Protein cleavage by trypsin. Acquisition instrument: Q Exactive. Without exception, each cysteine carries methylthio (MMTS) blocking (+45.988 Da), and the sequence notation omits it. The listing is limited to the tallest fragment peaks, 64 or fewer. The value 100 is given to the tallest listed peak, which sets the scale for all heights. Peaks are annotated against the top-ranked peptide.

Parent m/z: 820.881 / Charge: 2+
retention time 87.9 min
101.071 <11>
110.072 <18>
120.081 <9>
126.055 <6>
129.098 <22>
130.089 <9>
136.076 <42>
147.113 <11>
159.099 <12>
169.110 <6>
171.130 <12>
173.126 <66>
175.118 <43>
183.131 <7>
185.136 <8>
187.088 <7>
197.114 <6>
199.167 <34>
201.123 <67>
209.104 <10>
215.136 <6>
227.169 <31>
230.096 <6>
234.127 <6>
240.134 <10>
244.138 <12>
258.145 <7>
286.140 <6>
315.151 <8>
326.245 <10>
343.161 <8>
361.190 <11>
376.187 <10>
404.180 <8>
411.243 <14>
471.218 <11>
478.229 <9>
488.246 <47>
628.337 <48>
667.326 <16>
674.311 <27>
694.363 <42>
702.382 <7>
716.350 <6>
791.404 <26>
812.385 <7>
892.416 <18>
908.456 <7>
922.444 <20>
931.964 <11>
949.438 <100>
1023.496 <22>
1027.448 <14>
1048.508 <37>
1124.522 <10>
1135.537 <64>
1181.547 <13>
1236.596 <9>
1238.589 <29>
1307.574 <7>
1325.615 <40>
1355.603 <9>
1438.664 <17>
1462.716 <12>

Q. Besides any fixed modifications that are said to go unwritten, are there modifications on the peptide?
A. No, nothing to report.

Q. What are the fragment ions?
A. 175.118 (y1), 488.246 (y4), 674.311 (y6), 892.416 (y8), 949.438 (y9), 1048.508 (y10), 1135.537 (y11), 286.140 (b3), 343.161 (b4), 471.218 (y4-NH3), 258.145 (a3), 120.081 (Imm-F), 136.076 (Imm-Y)

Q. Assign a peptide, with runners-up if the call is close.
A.
1. GDLGYSVGAFGEPSER 99%

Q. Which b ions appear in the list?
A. b3 and b4.

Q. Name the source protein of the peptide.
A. Rho GTPase activating protein 45 (ARHGAP45, A0A8V1ABJ6), residues 1032 to 1047.